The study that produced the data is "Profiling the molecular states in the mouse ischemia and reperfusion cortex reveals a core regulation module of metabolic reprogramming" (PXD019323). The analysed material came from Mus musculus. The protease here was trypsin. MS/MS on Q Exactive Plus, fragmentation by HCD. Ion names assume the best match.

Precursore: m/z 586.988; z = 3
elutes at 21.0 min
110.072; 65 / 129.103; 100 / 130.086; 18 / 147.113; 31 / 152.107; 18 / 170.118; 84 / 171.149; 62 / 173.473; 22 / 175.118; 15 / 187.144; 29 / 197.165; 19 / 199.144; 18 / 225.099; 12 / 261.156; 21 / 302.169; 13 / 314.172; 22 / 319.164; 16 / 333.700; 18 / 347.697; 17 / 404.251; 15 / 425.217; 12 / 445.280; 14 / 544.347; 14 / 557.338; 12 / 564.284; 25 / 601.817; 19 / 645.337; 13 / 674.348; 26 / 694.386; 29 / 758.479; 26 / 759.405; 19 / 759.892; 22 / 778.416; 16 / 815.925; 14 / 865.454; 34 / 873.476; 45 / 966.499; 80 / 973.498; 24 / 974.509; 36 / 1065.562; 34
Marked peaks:
110.072: immonium H
129.103: y(1)-18
130.086: y(1)-17
147.113: y(1)
347.697: b(6)^2
404.251: y(4)
425.217: int(SHVT)
557.338: b(5)
564.284: y(5)
601.817: y(10)^2
645.337: y(11)^2
694.386: b(6)
778.416: y(6)
815.925: y(14)^2
865.454: y(7)
966.499: y(8)
1065.562: y(9)
Sequence: KIDLSHVTSK[+86.0368]C[+57.0215]GSLK
Reliability: probable, 90%
Also possible: -
Chemical formula: C75H131N21O25S; Theoretical neutral mass: 1757.9346 Da; Explained intensity: 47%; Bonds covered: 10 of 14; Protein: Microtubule-associated protein 2 (Map2, P20357); Position in protein: 1699-1713; Taxon: Mus musculus; Precursor neutral mass: 1757.942 Da; Residues the ladder does not order: I2-L4, G12-L14